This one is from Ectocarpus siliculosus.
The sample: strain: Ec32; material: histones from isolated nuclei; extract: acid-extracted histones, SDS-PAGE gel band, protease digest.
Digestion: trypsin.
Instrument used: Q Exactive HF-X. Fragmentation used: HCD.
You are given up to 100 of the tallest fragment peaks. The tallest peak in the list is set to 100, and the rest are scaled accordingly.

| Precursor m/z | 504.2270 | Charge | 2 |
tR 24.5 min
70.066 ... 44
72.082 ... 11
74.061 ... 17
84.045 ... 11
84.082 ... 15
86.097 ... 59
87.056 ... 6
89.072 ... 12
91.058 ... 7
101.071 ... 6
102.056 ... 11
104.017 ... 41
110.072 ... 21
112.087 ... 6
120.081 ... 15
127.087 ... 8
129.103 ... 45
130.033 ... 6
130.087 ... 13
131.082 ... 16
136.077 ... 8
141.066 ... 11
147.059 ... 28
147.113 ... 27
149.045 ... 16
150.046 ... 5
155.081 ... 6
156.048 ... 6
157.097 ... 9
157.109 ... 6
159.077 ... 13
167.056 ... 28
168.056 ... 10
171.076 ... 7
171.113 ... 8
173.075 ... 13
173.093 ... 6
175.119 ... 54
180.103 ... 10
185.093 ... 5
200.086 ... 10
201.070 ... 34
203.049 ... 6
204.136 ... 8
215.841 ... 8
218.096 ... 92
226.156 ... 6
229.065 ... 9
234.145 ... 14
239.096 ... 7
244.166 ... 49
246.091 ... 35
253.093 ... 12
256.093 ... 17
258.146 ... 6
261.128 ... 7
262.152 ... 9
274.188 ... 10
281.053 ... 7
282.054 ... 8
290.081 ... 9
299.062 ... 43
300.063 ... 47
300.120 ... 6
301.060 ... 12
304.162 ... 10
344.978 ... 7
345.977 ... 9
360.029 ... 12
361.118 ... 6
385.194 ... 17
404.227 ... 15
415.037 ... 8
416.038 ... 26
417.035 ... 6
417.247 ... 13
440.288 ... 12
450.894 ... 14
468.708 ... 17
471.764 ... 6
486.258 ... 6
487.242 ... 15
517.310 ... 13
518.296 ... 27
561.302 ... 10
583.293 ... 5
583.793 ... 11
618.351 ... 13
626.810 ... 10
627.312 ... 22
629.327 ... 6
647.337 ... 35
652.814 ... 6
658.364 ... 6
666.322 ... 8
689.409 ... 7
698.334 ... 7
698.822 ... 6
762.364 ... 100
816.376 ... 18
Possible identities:
  AC(pam)DETLER | 90%
Mods: propionamide on C2
Explained intensity: 31%
Backbone bonds with an ion: 7 of 7
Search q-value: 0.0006
Species: Ectocarpus siliculosus
Neutral mass: 1006.439 Da
Residues whose order the peaks leave open: none
Explained peaks:
74.061,imm(T)
84.045,imm(E-H2O)
86.097,imm(L/I)
102.056,imm(E)
112.087,imm(R-NH3)
157.109,y1-H2O
175.119,y1
218.096,a2
246.091,b2
304.162,y2
361.118,b3
417.247,y3
468.708,y7++
518.296,y4
629.327,y5-H2O
647.337,y5
762.364,y6